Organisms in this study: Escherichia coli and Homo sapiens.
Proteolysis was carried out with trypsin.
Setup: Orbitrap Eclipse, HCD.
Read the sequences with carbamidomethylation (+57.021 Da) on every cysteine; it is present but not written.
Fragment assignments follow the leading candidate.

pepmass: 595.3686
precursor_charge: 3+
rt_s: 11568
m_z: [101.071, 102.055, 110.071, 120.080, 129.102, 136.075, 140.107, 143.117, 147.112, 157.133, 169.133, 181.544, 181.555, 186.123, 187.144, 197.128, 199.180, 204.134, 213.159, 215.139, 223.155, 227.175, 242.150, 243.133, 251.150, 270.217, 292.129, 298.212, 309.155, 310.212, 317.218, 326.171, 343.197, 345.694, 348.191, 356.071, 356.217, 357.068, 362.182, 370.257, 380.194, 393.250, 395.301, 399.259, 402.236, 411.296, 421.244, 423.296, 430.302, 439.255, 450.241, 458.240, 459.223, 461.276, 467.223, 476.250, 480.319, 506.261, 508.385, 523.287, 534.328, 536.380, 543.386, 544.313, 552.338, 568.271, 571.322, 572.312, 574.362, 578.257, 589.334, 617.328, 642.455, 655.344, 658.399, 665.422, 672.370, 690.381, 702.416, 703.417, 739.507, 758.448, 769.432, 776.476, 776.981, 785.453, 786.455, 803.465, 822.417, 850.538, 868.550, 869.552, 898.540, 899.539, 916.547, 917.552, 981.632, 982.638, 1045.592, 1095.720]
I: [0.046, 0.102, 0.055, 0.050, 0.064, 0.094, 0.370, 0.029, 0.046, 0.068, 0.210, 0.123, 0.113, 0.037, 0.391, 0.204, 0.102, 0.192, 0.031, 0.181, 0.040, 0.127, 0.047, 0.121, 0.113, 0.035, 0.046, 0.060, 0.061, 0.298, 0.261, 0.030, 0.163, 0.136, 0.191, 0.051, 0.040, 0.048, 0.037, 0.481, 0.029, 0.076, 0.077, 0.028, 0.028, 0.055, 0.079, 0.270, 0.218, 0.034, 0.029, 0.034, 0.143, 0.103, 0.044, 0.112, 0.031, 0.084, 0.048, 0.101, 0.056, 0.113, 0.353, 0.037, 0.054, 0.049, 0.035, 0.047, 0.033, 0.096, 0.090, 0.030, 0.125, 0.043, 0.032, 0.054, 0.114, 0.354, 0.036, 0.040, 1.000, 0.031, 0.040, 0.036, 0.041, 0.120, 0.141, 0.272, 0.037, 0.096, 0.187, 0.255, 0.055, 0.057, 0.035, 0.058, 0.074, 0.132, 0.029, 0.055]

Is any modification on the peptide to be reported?
Yes, the following: propionylation on K5.

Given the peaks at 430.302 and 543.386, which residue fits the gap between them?
A difference of 113.084 is observed; it matches leucine or isoleucine (L/I), residue mass 113.084.

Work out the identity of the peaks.
147.112 is y1 +K; 204.134 is y2 +G; 317.218 is y3 +L; 430.302 is y4 +L; 543.386 is y5 +L; 642.455 is y6 +V; 739.507 is y7 +P; 370.257 is y7++; 868.550 is y8 +E; 981.632 is y9 +L; 215.139 is b2 +TL; 343.197 is b3 +Q; 506.261 is b4 +Y; 690.381 is b5 +K(prop); 345.694 is b5++; 803.465 is b6 +L; 402.236 is b6++; 916.547 is b7 +L; 1045.592 is b8 +E; 129.102 is y1-H2O; 186.123 is y2-H2O; 850.538 is y8-H2O; 776.476 is y13-H2O++; 197.128 is b2-H2O; 326.171 is b3-NH3; 672.370 is b5-H2O; 785.453 is b6-H2O; 898.540 is b7-H2O; 187.144 is a2; 199.180 is int(LL-CO); 213.159 is int(VL); 227.175 is int(LL); 242.150 is int(LQ); 243.133 is int(LE); 270.217 is int(K(prop)L-CO); 292.129 is int(QY); 298.212 is int(K(prop)L); 310.212 is int(PVL); 348.191 is int(YK(prop)); 356.217 is int(LLE); 411.296 is int(K(prop)LL); 423.296 is int(PVLL); 439.255 is int(LEPV); 461.276 is int(YK(prop)L); 476.250 is int(QYK(prop)); 536.380 is int(PVLLL); 574.362 is int(YK(prop)LL); 589.334 is int(LQYK(prop)); 101.071 is immonium Q; 102.055 is immonium E; 136.075 is immonium Y; 776.981 is y13-H2O++ 13C; 899.539 is b7-H2O 13C

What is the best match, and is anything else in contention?
* TLQYK(prop)LLEPVLLLGK	90%

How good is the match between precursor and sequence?
Against the calculated m/z of 595.3692, the error is -1.1 ppm.

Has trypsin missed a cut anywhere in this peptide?
No missed cleavages.